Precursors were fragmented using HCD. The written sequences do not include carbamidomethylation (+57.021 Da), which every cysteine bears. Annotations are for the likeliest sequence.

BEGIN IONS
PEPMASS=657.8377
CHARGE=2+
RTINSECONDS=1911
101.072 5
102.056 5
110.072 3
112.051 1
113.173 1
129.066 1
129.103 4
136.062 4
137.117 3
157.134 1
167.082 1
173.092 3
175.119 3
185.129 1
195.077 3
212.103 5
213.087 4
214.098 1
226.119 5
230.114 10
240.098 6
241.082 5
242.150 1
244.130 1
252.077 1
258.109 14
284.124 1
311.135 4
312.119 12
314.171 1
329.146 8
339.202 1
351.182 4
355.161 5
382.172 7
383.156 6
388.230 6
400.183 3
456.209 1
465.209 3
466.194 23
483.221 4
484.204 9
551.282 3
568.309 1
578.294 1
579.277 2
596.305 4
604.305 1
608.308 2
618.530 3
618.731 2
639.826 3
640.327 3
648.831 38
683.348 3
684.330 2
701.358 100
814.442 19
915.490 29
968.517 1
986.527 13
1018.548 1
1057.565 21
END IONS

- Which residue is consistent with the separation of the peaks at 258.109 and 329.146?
  Between the peaks lies a gap of 71.037, matching alanine (A), for which the residue mass is 71.037.

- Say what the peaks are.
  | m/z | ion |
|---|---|
| 175.119 | y1+ |
| 388.230 | y4+ |
| 604.305 | y6+ |
| 701.358 | y7+ |
| 351.182 | y7++ |
| 814.442 | y8+ |
| 915.490 | y9+ |
| 986.527 | y10+ |
| 1057.565 | y11+ |
| 258.109 | b2+ |
| 329.146 | b3+ |
| 400.183 | b4+ |
| 683.348 | y7-H2O+ |
| 684.330 | y7-NH3+ |
| 968.517 | y10-H2O+ |
| 240.098 | b2-H2O+ |
| 241.082 | b2-NH3+ |
| 311.135 | b3-H2O+ |
| 312.119 | b3-NH3+ |
| 382.172 | b4-H2O+ |
| 383.156 | b4-NH3+ |
| 483.221 | b5-H2O+ |
| 484.204 | b5-NH3+ |
| 596.305 | b6-H2O+ |
| 101.072 | a1+ |
| 230.114 | a2+ |
| 648.831 | prec-H2O++ |
| 173.092 | int(AT) |
| 226.119 | int(AAT-H2O) |
| 244.130 | int(AAT) |
| 102.056 | immonium E |

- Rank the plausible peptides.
  QEAATLPSEGGVR [99%]

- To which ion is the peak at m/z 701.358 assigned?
  It is y7+ at m/z 701.358: the last 7 residues (PSEGGVR), charge 1+.

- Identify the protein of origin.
  CD2 antigen cytoplasmic tail-binding protein 2 (CD2BP2, O95400), residues 74 to 86.

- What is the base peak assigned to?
  m/z 701.358 is y7+: the last 7 residues (PSEGGVR), charge 1+.